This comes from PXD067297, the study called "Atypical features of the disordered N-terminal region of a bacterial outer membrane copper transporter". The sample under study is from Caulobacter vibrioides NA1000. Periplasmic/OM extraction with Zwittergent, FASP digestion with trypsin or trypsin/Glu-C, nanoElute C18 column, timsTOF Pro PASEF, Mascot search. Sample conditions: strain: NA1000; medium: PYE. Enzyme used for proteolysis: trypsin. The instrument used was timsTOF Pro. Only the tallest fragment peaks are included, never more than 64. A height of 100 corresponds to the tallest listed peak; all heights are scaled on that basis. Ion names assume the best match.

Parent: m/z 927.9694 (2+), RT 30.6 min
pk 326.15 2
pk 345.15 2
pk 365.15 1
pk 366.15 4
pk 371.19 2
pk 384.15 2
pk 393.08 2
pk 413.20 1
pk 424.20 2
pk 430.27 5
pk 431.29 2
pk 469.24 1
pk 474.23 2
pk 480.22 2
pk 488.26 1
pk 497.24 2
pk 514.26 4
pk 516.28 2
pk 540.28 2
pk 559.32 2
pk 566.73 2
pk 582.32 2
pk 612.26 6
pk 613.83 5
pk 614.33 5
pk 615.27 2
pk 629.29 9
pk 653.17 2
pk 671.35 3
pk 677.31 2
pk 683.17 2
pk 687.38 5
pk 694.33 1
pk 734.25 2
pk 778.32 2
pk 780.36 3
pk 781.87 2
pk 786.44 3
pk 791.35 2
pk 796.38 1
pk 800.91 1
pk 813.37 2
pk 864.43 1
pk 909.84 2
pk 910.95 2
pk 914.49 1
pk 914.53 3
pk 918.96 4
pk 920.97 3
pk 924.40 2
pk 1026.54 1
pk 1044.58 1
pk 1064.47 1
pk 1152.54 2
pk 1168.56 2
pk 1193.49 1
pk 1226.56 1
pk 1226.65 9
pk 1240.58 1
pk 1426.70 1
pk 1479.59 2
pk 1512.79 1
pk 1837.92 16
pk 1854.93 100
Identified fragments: 326.15 (b3-H2O), 384.15 (b4-NH3), 413.20 (internal LDPS), 430.27 (y4), 497.24 (b5-NH3), 514.26 (b5), 540.28 (internal PSQQV), 559.32 (y5), 612.26 (b6-NH3), 613.83 (y11++), 614.33 (y11++ isotope), 629.29 (b6), 671.35 (y12++), 687.38 (y6), 786.44 (y7), 813.37 (b8), 914.49 (y8), 918.96 (parent-H2O++), 924.40 (b9-NH3), 1168.56 (b11), 1226.65 (y11), 1854.93 (parent)
Putative IDs: {"QQSGLDPSQQVQEAALR": "near certain"}
Modified residues: none
Molecular formula: C76H127N25O29
Precursor mass error: +0.6 ppm
Share of listed intensity explained: 65%
Bond coverage: 8 of 16
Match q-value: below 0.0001
Source protein: NAD-specific glutamate dehydrogenase GdhZ (gdhZ, A0A0H3C571)
Protein positions: 662-678
Observed mass: 1853.924 Da